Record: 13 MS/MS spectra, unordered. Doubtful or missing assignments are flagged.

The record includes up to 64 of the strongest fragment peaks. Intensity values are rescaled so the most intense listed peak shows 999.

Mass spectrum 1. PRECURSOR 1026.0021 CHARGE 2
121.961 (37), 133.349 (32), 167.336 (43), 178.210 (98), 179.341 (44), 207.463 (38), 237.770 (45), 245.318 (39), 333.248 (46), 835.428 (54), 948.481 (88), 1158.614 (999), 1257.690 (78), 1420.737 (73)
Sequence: SDIEGEYVPLPGDEVIYR, 60%
Peak assignments:
121.961 (37) (?), 133.349 (32) (?), 167.336 (43) (?), 178.210 (98) (?), 179.341 (44) (?), 207.463 (38) (?), 237.770 (45) (?), 245.318 (39) (?), 333.248 (46) (?), 835.428 (54) (?), 948.481 (88) (y8), 1158.614 (999) (y10), 1257.690 (78) (y11), 1420.737 (73) (y12)

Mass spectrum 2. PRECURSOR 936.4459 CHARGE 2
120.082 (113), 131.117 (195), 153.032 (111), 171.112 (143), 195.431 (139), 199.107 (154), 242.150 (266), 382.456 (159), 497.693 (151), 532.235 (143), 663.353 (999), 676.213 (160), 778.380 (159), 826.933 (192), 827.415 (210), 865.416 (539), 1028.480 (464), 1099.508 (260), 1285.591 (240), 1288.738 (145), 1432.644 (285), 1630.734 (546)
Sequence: IQPTFADAYSN(deam)MGNTLK, 95%
Peak assignments:
120.082 (113) (Imm-F), 131.117 (195) (?), 153.032 (111) (?), 171.112 (143) (int(PT-CO)), 195.431 (139) (?), 199.107 (154) (int(PT)), 242.150 (266) (b2), 382.456 (159) (?), 497.693 (151) (?), 532.235 (143) (?), 663.353 (999) (y6), 676.213 (160) (?), 778.380 (159) (y7), 826.933 (192) (?), 827.415 (210) (?), 865.416 (539) (y8), 1028.480 (464) (y9), 1099.508 (260) (y10), 1285.591 (240) (y12), 1288.738 (145) (?), 1432.644 (285) (y13), 1630.734 (546) (y15)

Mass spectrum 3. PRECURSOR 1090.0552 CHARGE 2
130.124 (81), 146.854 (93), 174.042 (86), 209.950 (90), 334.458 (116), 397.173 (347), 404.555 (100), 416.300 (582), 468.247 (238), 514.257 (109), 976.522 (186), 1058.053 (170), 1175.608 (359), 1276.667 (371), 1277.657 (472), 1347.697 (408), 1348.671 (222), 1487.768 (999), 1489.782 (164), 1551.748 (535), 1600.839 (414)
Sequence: ELGDVLGM(ox)ATAQMNISDLRK with an M+1 precursor, 90%
Peak assignments:
130.124 (81) (?), 146.854 (93) (?), 174.042 (86) (?), 209.950 (90) (?), 334.458 (116) (?), 397.173 (347) (b4-H2O), 404.555 (100) (?), 416.300 (582) (y3), 468.247 (238) (?), 514.257 (109) (b5), 976.522 (186) (y8), 1058.053 (170) (?), 1175.608 (359) (y10), 1276.667 (371) (y11), 1277.657 (472) (?), 1347.697 (408) (y12), 1348.671 (222) (?), 1487.768 (999) (y14-CH4SO), 1489.782 (164) (?), 1551.748 (535) (y14), 1600.839 (414) (y15-CH4SO)

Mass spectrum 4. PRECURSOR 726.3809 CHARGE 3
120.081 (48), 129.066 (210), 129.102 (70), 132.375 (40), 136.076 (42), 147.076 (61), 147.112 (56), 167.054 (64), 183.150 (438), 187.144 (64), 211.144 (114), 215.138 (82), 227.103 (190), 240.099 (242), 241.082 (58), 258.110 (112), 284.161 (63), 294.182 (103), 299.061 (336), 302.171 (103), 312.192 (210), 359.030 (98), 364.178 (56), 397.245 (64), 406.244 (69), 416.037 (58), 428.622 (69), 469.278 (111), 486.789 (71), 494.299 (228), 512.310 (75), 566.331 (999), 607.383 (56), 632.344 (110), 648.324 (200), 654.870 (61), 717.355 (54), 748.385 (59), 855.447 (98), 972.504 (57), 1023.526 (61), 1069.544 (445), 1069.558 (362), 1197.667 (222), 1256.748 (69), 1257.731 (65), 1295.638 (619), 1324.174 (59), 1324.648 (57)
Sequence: EQPITISIPEPPKT(ph)PPPQK, 95%
Peak assignments:
120.081 (48) (?), 129.066 (210) (?), 129.102 (70) (y1-H2O), 132.375 (40) (?), 136.076 (42) (?), 147.076 (61) (?), 147.112 (56) (y1), 167.054 (64) (?), 183.150 (438) (int(PI-CO)), 187.144 (64) (int(IT-CO)), 211.144 (114) (int(PI)), 215.138 (82) (int(IT)), 227.103 (190) (int(PE)), 240.099 (242) (b2-H2O), 241.082 (58) (b2-NH3), 258.110 (112) (b2), 284.161 (63) (int(TIS-H2O)), 294.182 (103) (int(PIT-H2O)), 299.061 (336) (?), 302.171 (103) (int(TIS)), 312.192 (210) (int(PIT)), 359.030 (98) (?), 364.178 (56) (?), 397.245 (64) (?), 406.244 (69) (?), 416.037 (58) (?), 428.622 (69) (?), 469.278 (111) (y4), 486.789 (71) (?), 494.299 (228) (?), 512.310 (75) (int(PITIS)), 566.331 (999) (y5), 607.383 (56) (?), 632.344 (110) (?), 648.324 (200) (y11²⁺), 654.870 (61) (?), 717.355 (54) (?), 748.385 (59) (y13²⁺), 855.447 (98) (y15²⁺), 972.504 (57) (y8), 1023.526 (61) (?), 1069.544 (445) (y9), 1069.558 (362) (?), 1197.667 (222) (y11-H3PO4), 1256.748 (69) (?), 1257.731 (65) (?), 1295.638 (619) (y11), 1324.174 (59) (?), 1324.648 (57) (?)

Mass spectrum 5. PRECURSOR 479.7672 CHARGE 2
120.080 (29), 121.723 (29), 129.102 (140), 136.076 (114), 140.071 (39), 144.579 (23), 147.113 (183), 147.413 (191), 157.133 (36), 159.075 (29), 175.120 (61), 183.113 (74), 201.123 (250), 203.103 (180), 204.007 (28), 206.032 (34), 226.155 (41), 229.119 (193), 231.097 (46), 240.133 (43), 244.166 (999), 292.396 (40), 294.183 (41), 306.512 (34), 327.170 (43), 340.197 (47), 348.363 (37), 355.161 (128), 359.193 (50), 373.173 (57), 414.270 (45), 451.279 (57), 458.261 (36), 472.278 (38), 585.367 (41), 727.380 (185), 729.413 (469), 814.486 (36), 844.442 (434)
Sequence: LDGSLIDPK with an M+1 precursor, 99%
Peak assignments:
120.080 (29) (?), 121.723 (29) (?), 129.102 (140) (y1-H2O), 136.076 (114) (?), 140.071 (39) (?), 144.579 (23) (?), 147.113 (183) (y1), 147.413 (191) (?), 157.133 (36) (?), 159.075 (29) (?), 175.120 (61) (?), 183.113 (74) (?), 201.123 (250) (a2), 203.103 (180) (?), 204.007 (28) (?), 206.032 (34) (?), 226.155 (41) (y2-H2O), 229.119 (193) (b2), 231.097 (46) (?), 240.133 (43) (?), 244.166 (999) (y2), 292.396 (40) (?), 294.183 (41) (?), 306.512 (34) (?), 327.170 (43) (?), 340.197 (47) (?), 348.363 (37) (?), 355.161 (128) (b4-H2O), 359.193 (50) (y3), 373.173 (57) (b4), 414.270 (45) (?), 451.279 (57) (?), 458.261 (36) (?), 472.278 (38) (y4), 585.367 (41) (y5), 727.380 (185) (?), 729.413 (469) (y7), 814.486 (36) (?), 844.442 (434) (y8)

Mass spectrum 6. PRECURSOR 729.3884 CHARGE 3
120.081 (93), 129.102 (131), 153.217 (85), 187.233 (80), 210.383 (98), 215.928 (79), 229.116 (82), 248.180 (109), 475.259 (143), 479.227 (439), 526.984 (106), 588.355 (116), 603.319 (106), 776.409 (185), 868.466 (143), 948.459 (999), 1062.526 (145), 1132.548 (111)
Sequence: MKTEIPPALAALGDGMITAGAR with an M+2 precursor, 90%
Peak assignments:
120.081 (93) (?), 129.102 (131) (?), 153.217 (85) (?), 187.233 (80) (?), 210.383 (98) (?), 215.928 (79) (?), 229.116 (82) (?), 248.180 (109) (?), 475.259 (143) (y5), 479.227 (439) (?), 526.984 (106) (?), 588.355 (116) (y6), 603.319 (106) (b5), 776.409 (185) (y8), 868.466 (143) (b8), 948.459 (999) (y10), 1062.526 (145) (?), 1132.548 (111) (?)

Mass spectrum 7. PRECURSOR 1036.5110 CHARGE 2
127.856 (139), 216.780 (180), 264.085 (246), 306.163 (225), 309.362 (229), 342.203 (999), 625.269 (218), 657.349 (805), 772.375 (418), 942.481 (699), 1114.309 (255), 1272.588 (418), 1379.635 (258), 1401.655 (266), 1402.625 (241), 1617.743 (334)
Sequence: IIDLSQESQDAVDTHIMR with an M+1 precursor, 90%
Peak assignments:
127.856 (139) (?), 216.780 (180) (?), 264.085 (246) (?), 306.163 (225) (y2), 309.362 (229) (?), 342.203 (999) (b3), 625.269 (218) (?), 657.349 (805) (y5), 772.375 (418) (y6), 942.481 (699) (y8), 1114.309 (255) (?), 1272.588 (418) (y11), 1379.635 (258) (?), 1401.655 (266) (y12), 1402.625 (241) (?), 1617.743 (334) (?)

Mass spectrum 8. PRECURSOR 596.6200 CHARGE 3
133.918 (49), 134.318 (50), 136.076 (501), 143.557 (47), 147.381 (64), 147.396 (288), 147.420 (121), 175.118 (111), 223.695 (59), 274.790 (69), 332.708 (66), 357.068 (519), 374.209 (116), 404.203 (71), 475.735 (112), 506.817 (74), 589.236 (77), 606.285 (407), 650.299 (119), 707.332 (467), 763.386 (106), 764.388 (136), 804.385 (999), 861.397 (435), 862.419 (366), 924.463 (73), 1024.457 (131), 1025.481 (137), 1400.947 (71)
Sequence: M(ox)NKPYIYGPTSQSER with an M+1 precursor, 90% or MNKP(ox)YIYGPTSQSER with an M+1 precursor, 10%
Peak assignments (top candidate):
133.918 (49) (?), 134.318 (50) (?), 136.076 (501) (Imm-Y), 143.557 (47) (?), 147.381 (64) (?), 147.396 (288) (?), 147.420 (121) (?), 175.118 (111) (y1), 223.695 (59) (?), 274.790 (69) (?), 332.708 (66) (?), 357.068 (519) (?), 374.209 (116) (int(PYI)), 404.203 (71) (?), 475.735 (112) (?), 506.817 (74) (?), 589.236 (77) (?), 606.285 (407) (y5), 650.299 (119) (b5), 707.332 (467) (y6), 763.386 (106) (b6), 764.388 (136) (b6 isotope), 804.385 (999) (y7), 861.397 (435) (y8), 862.419 (366) (?), 924.463 (73) (?), 1024.457 (131) (y9), 1025.481 (137) (?), 1400.947 (71) (?)

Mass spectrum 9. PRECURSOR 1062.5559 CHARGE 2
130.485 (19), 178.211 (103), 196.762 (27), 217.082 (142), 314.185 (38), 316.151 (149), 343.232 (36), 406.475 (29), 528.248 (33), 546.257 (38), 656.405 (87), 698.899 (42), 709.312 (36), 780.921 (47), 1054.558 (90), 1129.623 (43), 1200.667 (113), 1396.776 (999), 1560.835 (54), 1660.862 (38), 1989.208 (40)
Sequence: SEVFTYPVAGDSTLGQKPVK with an M+1 precursor, 90%
Peak assignments:
130.485 (19) (?), 178.211 (103) (?), 196.762 (27) (?), 217.082 (142) (b2), 314.185 (38) (int(GQK)), 316.151 (149) (b3), 343.232 (36) (y3), 406.475 (29) (?), 528.248 (33) (?), 546.257 (38) (b5-H2O), 656.405 (87) (y6), 698.899 (42) (y14²⁺), 709.312 (36) (b6-H2O), 780.921 (47) (?), 1054.558 (90) (?), 1129.623 (43) (y11), 1200.667 (113) (y12), 1396.776 (999) (y14), 1560.835 (54) (?), 1660.862 (38) (y16), 1989.208 (40) (?)

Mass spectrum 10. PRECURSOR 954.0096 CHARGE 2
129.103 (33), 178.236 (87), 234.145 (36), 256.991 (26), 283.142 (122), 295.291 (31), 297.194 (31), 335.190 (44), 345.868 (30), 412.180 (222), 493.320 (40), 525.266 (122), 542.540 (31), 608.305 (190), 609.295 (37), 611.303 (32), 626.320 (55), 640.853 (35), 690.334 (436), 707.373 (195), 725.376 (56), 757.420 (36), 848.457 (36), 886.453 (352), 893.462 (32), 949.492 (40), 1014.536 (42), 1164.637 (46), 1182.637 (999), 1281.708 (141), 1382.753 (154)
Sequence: PANELTVPAKPVPEETSK, 99%
Peak assignments:
129.103 (33) (y1-H2O), 178.236 (87) (?), 234.145 (36) (y2), 256.991 (26) (?), 283.142 (122) (b3), 295.291 (31) (?), 297.194 (31) (int(PAK)), 335.190 (44) (y3), 345.868 (30) (?), 412.180 (222) (b4), 493.320 (40) (?), 525.266 (122) (b5), 542.540 (31) (?), 608.305 (190) (b6-H2O), 609.295 (37) (b6-NH3), 611.303 (32) (?), 626.320 (55) (b6), 640.853 (35) (?), 690.334 (436) (y6), 707.373 (195) (b7-H2O), 725.376 (56) (b7), 757.420 (36) (?), 848.457 (36) (?), 886.453 (352) (y8), 893.462 (32) (b9), 949.492 (40) (?), 1014.536 (42) (y9), 1164.637 (46) (y11-H2O), 1182.637 (999) (y11), 1281.708 (141) (y12), 1382.753 (154) (y13)

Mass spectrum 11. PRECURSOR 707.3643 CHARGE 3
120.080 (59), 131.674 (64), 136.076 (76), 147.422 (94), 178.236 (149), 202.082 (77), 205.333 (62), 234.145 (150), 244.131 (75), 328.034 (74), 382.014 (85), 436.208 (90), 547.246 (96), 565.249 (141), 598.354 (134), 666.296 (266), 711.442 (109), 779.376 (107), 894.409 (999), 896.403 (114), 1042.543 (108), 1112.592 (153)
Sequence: KLNLELESNAIDLTESDSK with an M+1 precursor, 99%
Peak assignments:
120.080 (59) (?), 131.674 (64) (?), 136.076 (76) (?), 147.422 (94) (?), 178.236 (149) (?), 202.082 (77) (int(SN)), 205.333 (62) (?), 234.145 (150) (y2), 244.131 (75) (?), 328.034 (74) (?), 382.014 (85) (?), 436.208 (90) (y4), 547.246 (96) (?), 565.249 (141) (y5), 598.354 (134) (b5), 666.296 (266) (y6), 711.442 (109) (b6), 779.376 (107) (y7), 894.409 (999) (y8), 896.403 (114) (?), 1042.543 (108) (?), 1112.592 (153) (b10)

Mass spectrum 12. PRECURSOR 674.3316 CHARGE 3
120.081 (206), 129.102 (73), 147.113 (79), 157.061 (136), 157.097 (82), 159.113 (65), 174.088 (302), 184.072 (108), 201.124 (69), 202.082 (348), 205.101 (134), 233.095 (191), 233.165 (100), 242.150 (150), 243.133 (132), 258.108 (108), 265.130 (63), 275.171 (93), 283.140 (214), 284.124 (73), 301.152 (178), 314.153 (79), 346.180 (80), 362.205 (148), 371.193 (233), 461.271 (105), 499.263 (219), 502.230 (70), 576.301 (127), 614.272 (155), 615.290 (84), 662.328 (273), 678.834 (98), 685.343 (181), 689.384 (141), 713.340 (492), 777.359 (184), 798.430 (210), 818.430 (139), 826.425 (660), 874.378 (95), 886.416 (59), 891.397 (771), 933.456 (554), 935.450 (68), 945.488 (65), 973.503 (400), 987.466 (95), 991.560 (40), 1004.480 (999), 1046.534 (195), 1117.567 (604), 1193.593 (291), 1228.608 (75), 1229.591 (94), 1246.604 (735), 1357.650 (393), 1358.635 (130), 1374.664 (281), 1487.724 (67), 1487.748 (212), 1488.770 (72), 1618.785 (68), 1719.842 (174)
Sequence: NSVTMLQEIINDYHNTK with an M+1 precursor, 99%
Peak assignments:
120.081 (206) (?), 129.102 (73) (y1-H2O), 147.113 (79) (y1), 157.061 (136) (?), 157.097 (82) (?), 159.113 (65) (?), 174.088 (302) (a2), 184.072 (108) (b2-H2O), 201.124 (69) (int(VT)), 202.082 (348) (b2), 205.101 (134) (int(TM-CO)), 233.095 (191) (int(TM)), 233.165 (100) (?), 242.150 (150) (int(LQ)), 243.133 (132) (int(EI)), 258.108 (108) (int(QE)), 265.130 (63) (?), 275.171 (93) (?), 283.140 (214) (b3-H2O), 284.124 (73) (b3-NH3), 301.152 (178) (b3), 314.153 (79) (?), 346.180 (80) (int(TML)), 362.205 (148) (y3), 371.193 (233) (int(LQE)), 461.271 (105) (?), 499.263 (219) (y4), 502.230 (70) (int(MLQE)), 576.301 (127) (?), 614.272 (155) (?), 615.290 (84) (y10-NH3²⁺), 662.328 (273) (y5), 678.834 (98) (y11-H2O²⁺), 685.343 (181) (?), 689.384 (141) (?), 713.340 (492) (?), 777.359 (184) (y6), 798.430 (210) (?), 818.430 (139) (?), 826.425 (660) (?), 874.378 (95) (y7-NH3), 886.416 (59) (?), 891.397 (771) (y7), 933.456 (554) (?), 935.450 (68) (?), 945.488 (65) (?), 973.503 (400) (?), 987.466 (95) (y8-NH3), 991.560 (40) (?), 1004.480 (999) (y8), 1046.534 (195) (?), 1117.567 (604) (y9), 1193.593 (291) (?), 1228.608 (75) (y10-H2O), 1229.591 (94) (y10-NH3), 1246.604 (735) (y10), 1357.650 (393) (y11-NH3), 1358.635 (130) (?), 1374.664 (281) (y11), 1487.724 (67) (?), 1487.748 (212) (y12), 1488.770 (72) (?), 1618.785 (68) (y13), 1719.842 (174) (y14)

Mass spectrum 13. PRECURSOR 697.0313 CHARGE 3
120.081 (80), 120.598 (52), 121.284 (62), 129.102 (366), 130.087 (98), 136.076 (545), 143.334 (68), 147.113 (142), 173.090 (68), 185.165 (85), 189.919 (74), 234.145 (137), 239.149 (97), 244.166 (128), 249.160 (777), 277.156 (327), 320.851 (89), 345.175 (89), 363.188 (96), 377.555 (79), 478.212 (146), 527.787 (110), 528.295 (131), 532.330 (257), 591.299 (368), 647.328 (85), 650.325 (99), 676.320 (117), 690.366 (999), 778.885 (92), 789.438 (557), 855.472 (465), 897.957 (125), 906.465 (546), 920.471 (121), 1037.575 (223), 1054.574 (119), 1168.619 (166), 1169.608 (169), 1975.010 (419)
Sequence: LYVRPPEQANMVVLDESK with an M+1 precursor, 99%
Peak assignments:
120.081 (80) (?), 120.598 (52) (?), 121.284 (62) (?), 129.102 (366) (y1-H2O), 130.087 (98) (y1-NH3), 136.076 (545) (Imm-Y), 143.334 (68) (?), 147.113 (142) (y1), 173.090 (68) (y3-H2O²⁺), 185.165 (85) (?), 189.919 (74) (?), 234.145 (137) (y2), 239.149 (97) (?), 244.166 (128) (?), 249.160 (777) (a2), 277.156 (327) (b2), 320.851 (89) (?), 345.175 (89) (y3-H2O), 363.188 (96) (y3), 377.555 (79) (?), 478.212 (146) (y4), 527.787 (110) (b9²⁺), 528.295 (131) (?), 532.330 (257) (b4), 591.299 (368) (y5), 647.328 (85) (?), 650.325 (99) (b11²⁺), 676.320 (117) (?), 690.366 (999) (y6), 778.885 (92) (y14²⁺), 789.438 (557) (y7), 855.472 (465) (b7), 897.957 (125) (y16-NH3²⁺), 906.465 (546) (y16²⁺), 920.471 (121) (y8), 1037.575 (223) (?), 1054.574 (119) (b9), 1168.619 (166) (b10), 1169.608 (169) (?), 1975.010 (419) (y17)

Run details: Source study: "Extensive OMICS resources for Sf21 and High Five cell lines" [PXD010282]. Species listed for the study: Spodoptera frugiperda and Trichoplusia ni. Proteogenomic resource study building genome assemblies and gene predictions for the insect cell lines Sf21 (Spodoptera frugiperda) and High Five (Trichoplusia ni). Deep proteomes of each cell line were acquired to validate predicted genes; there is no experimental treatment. Proteolysis: trypsin. Fragment peaks have been charge-reduced to 1+ wherever their charge could be determined.